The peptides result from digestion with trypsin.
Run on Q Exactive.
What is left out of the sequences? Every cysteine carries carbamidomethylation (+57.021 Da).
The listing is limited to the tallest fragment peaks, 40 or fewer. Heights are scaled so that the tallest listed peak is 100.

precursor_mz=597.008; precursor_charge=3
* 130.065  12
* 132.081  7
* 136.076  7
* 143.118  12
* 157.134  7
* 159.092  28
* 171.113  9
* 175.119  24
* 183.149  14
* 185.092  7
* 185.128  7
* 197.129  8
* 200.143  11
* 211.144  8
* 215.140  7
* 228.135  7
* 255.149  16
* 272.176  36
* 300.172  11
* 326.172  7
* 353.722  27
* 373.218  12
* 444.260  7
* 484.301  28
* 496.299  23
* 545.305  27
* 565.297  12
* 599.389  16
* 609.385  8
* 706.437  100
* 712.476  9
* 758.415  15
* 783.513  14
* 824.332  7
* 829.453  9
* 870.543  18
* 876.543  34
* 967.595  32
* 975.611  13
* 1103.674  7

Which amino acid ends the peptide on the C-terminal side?
Arginine, R.

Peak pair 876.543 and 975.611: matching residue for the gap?
The observed gap, 99.068, agrees with the residue mass of valine (V), 99.068.

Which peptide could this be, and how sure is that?
WLAESVQVGIPIAHLR
Probability correct: 99%

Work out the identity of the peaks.
* 706.437 = y6
* 272.176 = a2
* 876.543 = y8
* 159.092 = Imm-W
* 353.722 = y6++
* 175.119 = y1
* 496.299 = y4
* 183.149 = internal IP-CO
* 975.611 = y9
* 143.118 = internal GI-CO
* 300.172 = b2
* 171.113 = internal GI
* 609.385 = y5
* 211.144 = internal IP
* 1103.674 = y10
* 157.134 = internal LA-CO
* 185.128 = internal LA
* 228.135 = internal VQ

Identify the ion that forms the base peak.
At m/z 706.437 the ion is y6, which denotes the last 6 residues (PIAHLR), charge 1+.

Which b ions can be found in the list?
b2.